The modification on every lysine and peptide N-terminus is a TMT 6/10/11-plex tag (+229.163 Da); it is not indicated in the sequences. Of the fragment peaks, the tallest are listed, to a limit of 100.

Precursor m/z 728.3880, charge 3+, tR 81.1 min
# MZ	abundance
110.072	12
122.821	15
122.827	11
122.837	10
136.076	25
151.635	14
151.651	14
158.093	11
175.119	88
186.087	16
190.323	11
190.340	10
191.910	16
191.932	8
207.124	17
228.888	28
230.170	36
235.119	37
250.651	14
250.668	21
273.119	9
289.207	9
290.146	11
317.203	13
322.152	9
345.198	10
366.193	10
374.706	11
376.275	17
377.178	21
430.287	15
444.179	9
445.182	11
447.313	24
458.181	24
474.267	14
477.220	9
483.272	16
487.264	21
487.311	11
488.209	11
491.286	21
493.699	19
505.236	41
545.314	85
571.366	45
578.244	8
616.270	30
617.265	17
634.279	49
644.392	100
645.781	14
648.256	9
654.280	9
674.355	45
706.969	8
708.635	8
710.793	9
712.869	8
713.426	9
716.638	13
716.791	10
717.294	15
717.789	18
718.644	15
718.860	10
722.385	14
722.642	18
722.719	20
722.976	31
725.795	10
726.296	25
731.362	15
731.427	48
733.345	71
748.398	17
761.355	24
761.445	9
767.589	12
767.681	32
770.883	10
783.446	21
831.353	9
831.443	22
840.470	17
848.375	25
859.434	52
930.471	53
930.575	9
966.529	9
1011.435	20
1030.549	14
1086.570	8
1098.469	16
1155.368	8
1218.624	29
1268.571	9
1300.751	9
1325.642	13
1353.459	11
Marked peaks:
mz,ion
376.275,y1
644.392,y4
731.427,y5
483.272,y7++
345.198,b1
571.366,b3
783.446,b5
840.470,b6
1218.624,b9
474.267,y7-H2O++
1086.570,b8-H2O
317.203,a1
430.287,a2
722.385,p-H2O+++
722.719,p-NH3+++
322.152,int PHS
110.072,imm H
136.076,imm Y
230.170,tag ion
Proposed peptide: DLLPDGYTNPHSPNGK, high, 99%
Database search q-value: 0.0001
Source protein: Isoleucine--tRNA ligase (ileS, A0AAP8J2S6)
Position in protein: 500-515
Taxon: Lacticaseibacillus rhamnosus

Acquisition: This sample is of Lacticaseibacillus rhamnosus origin. Digestion was done with trypsin. MS2 fragmentation method: HCD.